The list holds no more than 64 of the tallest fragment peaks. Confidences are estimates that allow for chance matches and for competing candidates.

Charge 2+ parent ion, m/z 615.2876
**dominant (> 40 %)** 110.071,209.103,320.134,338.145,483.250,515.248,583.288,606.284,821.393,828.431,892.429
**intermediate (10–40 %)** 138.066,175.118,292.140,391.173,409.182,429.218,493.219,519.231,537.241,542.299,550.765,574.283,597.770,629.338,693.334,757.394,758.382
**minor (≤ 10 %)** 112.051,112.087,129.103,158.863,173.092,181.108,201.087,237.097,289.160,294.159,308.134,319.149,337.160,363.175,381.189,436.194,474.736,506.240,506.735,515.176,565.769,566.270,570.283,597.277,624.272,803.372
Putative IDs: {"EAHAQSIGM[Oxidation]NR": "99%"}
Modified residues: oxidation on M9
Calculated monoisotopic mass: 1228.5619 Da
Share of listed intensity explained: 88%
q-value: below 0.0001
Source protein: DNA replication licensing factor MCM3 (MCM3, P25205)
Residues: 757-767
Protein's organism: Homo sapiens
Observed mass: 1228.561 Da
Fragment assignments: [(110.071, "immonium H"), (112.087, "immonium R-NH3"), (173.092, "a2"), (175.118, "y1"), (181.108, "int(AH-CO)"), (201.087, "b2"), (209.103, "int(AH)"), (289.160, "y2"), (320.134, "b3-H2O"), (337.160, "int(HAQ)"), (338.145, "b3"), (381.189, "a4"), (391.173, "b4-H2O"), (409.182, "b4"), (429.218, "y4-CH4SO"), (436.194, "y3"), (483.250, "y9-CH4SO^2"), (493.219, "y4"), (506.240, "y9-H2O^2"), (506.735, "y9-NH3^2"), (515.248, "y9^2"), (519.231, "b5-H2O"), (537.241, "b5"), (550.765, "y10^2"), (583.288, "prec-CH4SO^2"), (606.284, "prec-H2O^2"), (624.272, "b6"), (629.338, "y6-CH4SO"), (693.334, "y6"), (757.394, "y7-CH4SO"), (821.393, "y7"), (828.431, "y8-CH4SO"), (892.429, "y8")]

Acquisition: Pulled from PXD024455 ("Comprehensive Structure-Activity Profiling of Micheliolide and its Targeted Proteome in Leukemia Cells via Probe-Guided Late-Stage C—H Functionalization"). Biological source: Homo sapiens. Recorded for this sample: strain: M9-ENL1; material: cell lysate; extract: neutravidin pull-down with biotinylated micheliolide probe. Proteins were cut into peptides with trypsin. The instrument was Q Exactive Plus, and the fragmentation method was HCD.